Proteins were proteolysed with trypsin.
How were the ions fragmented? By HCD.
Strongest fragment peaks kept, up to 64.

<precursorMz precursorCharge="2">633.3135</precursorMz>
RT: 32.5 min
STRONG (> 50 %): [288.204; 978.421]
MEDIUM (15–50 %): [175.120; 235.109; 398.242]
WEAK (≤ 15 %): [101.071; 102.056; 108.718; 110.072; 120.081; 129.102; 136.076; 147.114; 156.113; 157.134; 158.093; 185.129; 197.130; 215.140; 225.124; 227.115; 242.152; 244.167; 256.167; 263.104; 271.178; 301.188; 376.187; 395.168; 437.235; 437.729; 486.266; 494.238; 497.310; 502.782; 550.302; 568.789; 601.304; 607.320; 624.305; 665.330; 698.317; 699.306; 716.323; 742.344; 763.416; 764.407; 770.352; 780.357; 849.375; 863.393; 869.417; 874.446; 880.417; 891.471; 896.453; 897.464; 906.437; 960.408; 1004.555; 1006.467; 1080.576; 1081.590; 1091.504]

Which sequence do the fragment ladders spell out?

The 2+ precursor ion, m/z 633.3135, has neutral mass 1264.612 Da.

The y ions, taken from the C-terminus, build up from water plus a proton (19.018):
y1 175.120: +156.102 = R
y2 288.204: +113.084 = L/I
y4 550.302: +262.098 = a gap, perhaps D + F, or M + M
y5 665.330: +115.028 = D
y6 780.357: +115.027 = D
Beyond the last y ion, up to the whole peptide (MH+): 485.26 = residues left unassigned

Reading the b ions from the N-terminus, with a proton (1.007) as the start:
b ion 486.266: +485.259 = residues left unassigned
b ion 716.323: +230.057 = perhaps D + D
b ion 863.393: +147.070 = F
b ion 978.421: +115.028 = D
b ion 1091.504: +113.083 = L/I
From the last b ion up to MH+ less water: 156.11 = R

Partial sequence: <gap 485.259>DDFDLR. Mass does not tell L from I, so L stands for either.

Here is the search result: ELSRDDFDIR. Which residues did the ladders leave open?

ELSR weighs 485.260, for the gap of 485.259.
Peptide mass: 1264.605 Da (calculated).

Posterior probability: 99%
Labelled peaks: 102.056 a1; 120.081 Imm-F; 158.093 y1-NH3; 175.120 y1; 215.140 a2; 225.124 b2-H2O; 235.109 int(DF-CO); 263.104 int(DF); 271.178 y2-NH3; 288.204 y2; 376.187 int(FDI); 486.266 b4; 550.302 y4; 568.789 y9^2; 624.305 parent-H2O^2; 665.330 y5; 698.317 b6-H2O; 716.323 b6; 780.357 y6; 863.393 b7; 960.408 b8-H2O; 978.421 b8; 1006.467 y8-NH3; 1091.504 b9